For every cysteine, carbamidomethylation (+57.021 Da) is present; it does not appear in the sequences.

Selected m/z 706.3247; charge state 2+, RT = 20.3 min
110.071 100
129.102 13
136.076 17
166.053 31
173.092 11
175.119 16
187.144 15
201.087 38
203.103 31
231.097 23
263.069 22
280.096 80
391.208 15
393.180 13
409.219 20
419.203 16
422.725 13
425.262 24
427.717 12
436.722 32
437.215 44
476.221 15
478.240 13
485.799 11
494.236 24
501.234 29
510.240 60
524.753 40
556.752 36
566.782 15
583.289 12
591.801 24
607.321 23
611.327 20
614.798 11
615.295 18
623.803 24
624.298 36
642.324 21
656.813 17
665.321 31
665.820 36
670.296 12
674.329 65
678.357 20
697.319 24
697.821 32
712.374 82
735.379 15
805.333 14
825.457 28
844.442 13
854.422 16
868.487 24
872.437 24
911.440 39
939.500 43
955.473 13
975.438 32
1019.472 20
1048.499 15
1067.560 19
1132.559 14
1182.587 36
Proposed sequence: EAVHGLAGHM[+15.9949]INM[+15.9949]
Estimated probability: 99%
Formula: C58H94N18O19S2; Error: -2.5 ppm; Share of listed intensity explained: 64%; Bond coverage: 11 of 12; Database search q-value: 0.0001; Protein match: Dihydrolipoyl dehydrogenase (lpdA, D6AWP2); Species: Streptomyces albidoflavus; Precursor neutral mass: 1410.635 Da
Labelled peaks:
110.071 100 imm(H)
129.102 13 ?
136.076 17 ?
166.053 31 y1
173.092 11 a2
175.119 16 ?
187.144 15 ?
201.087 38 b2
203.103 31 ?
231.097 23 ?
263.069 22 y2-NH3
280.096 80 y2
391.208 15 ?
393.180 13 y3
409.219 20 a4
419.203 16 b4-H2O
422.725 13 ?
425.262 24 ?
427.717 12 b9-H2O²⁺
436.722 32 b9²⁺
437.215 44 b4
476.221 15 b5-H2O
478.240 13 ?
485.799 11 ?
494.236 24 b5
501.234 29 b10-H2O²⁺
510.240 60 b10²⁺
524.753 40 y10-CH4SO²⁺
556.752 36 y10²⁺
566.782 15 b11²⁺
583.289 12 ?
591.801 24 ?
607.321 23 b6
611.327 20 ?
614.798 11 b12-H2O²⁺
615.295 18 b12-NH3²⁺
623.803 24 b12²⁺
624.298 36 ?
642.324 21 ?
656.813 17 ?
665.321 31 ?
665.820 36 ?
670.296 12 y6-CH4SO
674.329 65 parent-CH4SO²⁺
678.357 20 b7
697.319 24 parent-H2O²⁺
697.821 32 parent-H2O²⁺ 13C
712.374 82 ?
735.379 15 b8
805.333 14 y7
825.457 28 ?
844.442 13 a9
854.422 16 b9-H2O
868.487 24 ?
872.437 24 b9
911.440 39 y9-CH4SO
939.500 43 ?
955.473 13 b10-CH4SO
975.438 32 y9
1019.472 20 b10
1048.499 15 y10-CH4SO
1067.560 19 ?
1132.559 14 b11
1182.587 36 ?
Likely interfering peptide: TEDGANITADHIR, charge 2, m/z 706.84; its peaks: 175.119: y1; 231.097: b2; 425.262: y3; 611.327: y5; 712.374: y6; 825.457: y7; 939.500: y8; 1067.560: y10; 1182.587: y11

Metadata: The proteins underwent trypsin digestion. Instrument = Orbitrap Exploris 480; fragmentation = HCD.